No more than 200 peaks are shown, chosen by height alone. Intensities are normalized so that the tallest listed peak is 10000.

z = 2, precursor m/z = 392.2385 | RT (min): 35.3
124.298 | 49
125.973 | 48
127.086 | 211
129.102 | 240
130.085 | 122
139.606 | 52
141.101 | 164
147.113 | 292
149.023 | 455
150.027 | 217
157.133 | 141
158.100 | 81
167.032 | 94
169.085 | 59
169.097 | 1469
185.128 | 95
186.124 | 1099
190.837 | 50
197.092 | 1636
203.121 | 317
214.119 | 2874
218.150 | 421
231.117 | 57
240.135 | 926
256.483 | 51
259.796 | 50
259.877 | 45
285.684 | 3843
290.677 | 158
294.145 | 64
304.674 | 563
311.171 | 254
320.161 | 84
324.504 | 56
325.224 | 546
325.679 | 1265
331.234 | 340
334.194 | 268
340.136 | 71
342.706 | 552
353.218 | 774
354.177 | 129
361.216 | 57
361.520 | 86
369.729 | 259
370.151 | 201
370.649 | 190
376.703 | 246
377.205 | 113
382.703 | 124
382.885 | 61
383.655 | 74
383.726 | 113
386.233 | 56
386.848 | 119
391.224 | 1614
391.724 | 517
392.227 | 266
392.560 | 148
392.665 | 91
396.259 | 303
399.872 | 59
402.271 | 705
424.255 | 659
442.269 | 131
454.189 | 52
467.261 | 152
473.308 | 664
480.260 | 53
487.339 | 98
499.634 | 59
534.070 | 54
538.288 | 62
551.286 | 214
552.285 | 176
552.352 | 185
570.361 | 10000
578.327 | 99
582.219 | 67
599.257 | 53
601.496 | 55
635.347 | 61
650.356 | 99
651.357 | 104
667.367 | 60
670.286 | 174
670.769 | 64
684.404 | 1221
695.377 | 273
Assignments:
147.113	y1
218.150	y2
331.234	y3
402.271	y4
473.308	y5
570.361	y6
285.684	y6++
684.404	y7
342.706	y7++
214.119	b2
311.171	b3
129.102	y1-H2O
130.085	y1-NH3
334.194	y7-NH3++
197.092	b2-NH3
294.145	b3-NH3
186.124	a2
383.726	precursor-NH3++
141.101	int(PA-CO)
157.133	int(AI-CO)
169.097	int(PA)
185.128	int(AI)
240.135	int(PAA)
353.218	int(PAAI)
354.177	int(NPAA)
424.255	int(PAAIA)
Proposed peptides:
1. VNPAAIAK | 99%
Monoisotopic mass: 782.4650 Da | Share of listed intensity explained: 72% | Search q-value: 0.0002 | Residues whose order the peaks leave open: none

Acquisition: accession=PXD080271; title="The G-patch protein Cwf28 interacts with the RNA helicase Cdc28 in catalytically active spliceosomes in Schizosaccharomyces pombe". Derived from Schizosaccharomyces pombe. Sample conditions: strain: h- cwf28-TAP::KanMX4; genotype: Cwf28 C-terminally TAP-tagged; material: tandem affinity purification eluate from cells; treatment: bait: Cwf28-TAP; medium: YE + 5S, 32 °C; extract: tandem affinity purification, tryptic digest. The protease here was trypsin. Which instrument and fragmentation? LTQ Orbitrap Elite and HCD.